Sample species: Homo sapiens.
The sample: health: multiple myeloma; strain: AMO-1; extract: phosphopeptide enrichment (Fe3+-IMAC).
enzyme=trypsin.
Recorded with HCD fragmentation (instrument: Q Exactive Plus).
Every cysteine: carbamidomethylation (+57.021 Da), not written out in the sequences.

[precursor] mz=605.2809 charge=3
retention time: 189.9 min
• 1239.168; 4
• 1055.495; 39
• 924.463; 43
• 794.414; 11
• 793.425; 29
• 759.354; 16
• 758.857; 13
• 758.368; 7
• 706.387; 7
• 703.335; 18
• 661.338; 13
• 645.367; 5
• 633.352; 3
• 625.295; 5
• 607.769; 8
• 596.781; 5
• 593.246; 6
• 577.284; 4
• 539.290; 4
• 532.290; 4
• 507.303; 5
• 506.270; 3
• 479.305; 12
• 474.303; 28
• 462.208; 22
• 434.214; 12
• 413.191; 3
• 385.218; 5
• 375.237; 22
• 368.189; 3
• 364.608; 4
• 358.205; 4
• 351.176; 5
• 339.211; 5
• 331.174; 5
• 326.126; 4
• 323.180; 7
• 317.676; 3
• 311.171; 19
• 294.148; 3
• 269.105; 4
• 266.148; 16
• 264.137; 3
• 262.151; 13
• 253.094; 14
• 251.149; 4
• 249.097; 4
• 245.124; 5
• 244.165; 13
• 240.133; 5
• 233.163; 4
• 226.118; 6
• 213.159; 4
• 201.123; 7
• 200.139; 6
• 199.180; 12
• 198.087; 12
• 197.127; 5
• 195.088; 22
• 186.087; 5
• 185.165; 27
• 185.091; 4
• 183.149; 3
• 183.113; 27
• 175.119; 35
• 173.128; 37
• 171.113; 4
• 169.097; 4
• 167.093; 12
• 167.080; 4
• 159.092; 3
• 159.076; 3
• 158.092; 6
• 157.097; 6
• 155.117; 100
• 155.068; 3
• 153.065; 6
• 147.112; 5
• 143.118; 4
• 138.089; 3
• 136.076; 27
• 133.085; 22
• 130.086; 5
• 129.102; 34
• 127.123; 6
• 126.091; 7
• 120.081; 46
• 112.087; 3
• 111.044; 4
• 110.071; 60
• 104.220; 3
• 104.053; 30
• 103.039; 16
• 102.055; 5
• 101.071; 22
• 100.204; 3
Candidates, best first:
#1 S[Phospho]IQGVGHMMSTMVLSR (90%)
Chemical formula: C71H125N22O25PS3
Theoretical neutral mass: 1812.8086 Da
Cleavages seen: 11 of 15
Source protein: Inositol 1,4,5-trisphosphate-gated calcium channel ITPR3 (ITPR3, Q14573)
Species: Homo sapiens
Observed mass: 1812.821 Da
Residues whose order the peaks leave open: S1-Q3, G4-V5, T11-M12
Fragment matches: Q immonium = 101.071; M immonium = 104.053; H immonium = 110.071; R-NH3 immonium = 112.087; int. GV-CO = 129.102; int. GV = 157.097; y_1-NH3 = 158.092; int. GH-CO = 167.093; int. LS-CO = 173.128; y_1 = 175.119; b_2-H3PO4 = 183.113; int. VL-CO = 185.165; int. QG = 186.087; int. GH = 195.088; int. LS = 201.123; int. VL = 213.159; y_2-NH3 = 245.124; a_2 = 253.094; y_2 = 262.151; int. HM = 269.105; b_3-H3PO4 = 311.171; int. GHM = 326.126; b_7-H3PO4(2+) = 331.174; int. GVGH = 351.176; y_3-NH3 = 358.205; b_4-H3PO4 = 368.189; y_3 = 375.237; b_9-H3PO4(2+) = 462.208; y_4 = 474.303; y_10(2+) = 596.781; y_11(2+) = 625.295; b_7-H3PO4 = 661.338; y_13(2+) = 703.335; y_6 = 706.387; y_14-H2O(2+) = 758.368; y_14-NH3(2+) = 758.857; y_14-NH3(2+) 13C = 759.354; y_7 = 793.425; y_8 = 924.463; y_9 = 1055.495